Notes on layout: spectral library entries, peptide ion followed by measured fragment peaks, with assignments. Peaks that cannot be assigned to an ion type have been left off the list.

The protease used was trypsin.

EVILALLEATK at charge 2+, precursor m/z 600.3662
84.045 4 Imm-E-H2O
84.081 4 Imm-K-NH3
86.096 100 Imm-L/I
102.055 4 a1
129.102 5 y1-H2O
130.086 2 y1-NH3
147.113 4 y1
157.134 2 int LA-CO
185.128 7 int LA
199.180 10 int IL-CO
201.123 43 a2
211.108 6 b2-H2O
213.161 1 int VI
227.176 7 int IL
229.118 35 b2
243.133 2 int LE
248.160 5 y2
298.212 9 int ILA
314.170 2 int LEA
319.199 10 y3
324.192 9 b3-H2O
342.202 6 b3
356.216 1 int LLE
411.298 2 int ILAL
427.254 5 int ALLE
430.228 4 y4-H2O
437.276 4 b4-H2O
448.239 10 y4
508.316 2 b5-H2O
526.326 1 b5
561.326 10 y5
674.407 15 y6
745.446 29 y7
858.529 19 y8
971.612 9 y9
P(correct): 99%

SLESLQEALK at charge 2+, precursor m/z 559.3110
84.045 12 Imm-E-H2O
84.082 20 Imm-K-NH3
86.094 28 Imm-L/I
101.073 11 Imm-Q
130.086 17 y1-NH3
147.111 25 y1
173.124 100 a2
201.087 17 int EA
201.121 31 b2
242.148 14 int LQ
258.114 19 int QE
260.200 14 y2
312.158 14 b3-H2O
329.188 10 int SLQ
330.162 9 b3
331.224 7 y3
371.194 11 int LQE
399.177 9 b4-H2O
442.276 9 y4-H2O
458.227 9 int ESLQ
460.281 15 y4
571.307 10 y5-NH3
588.351 9 y5
701.426 10 y6
788.451 15 y7
899.462 10 y8-H2O
917.519 17 y8
P(correct): 99%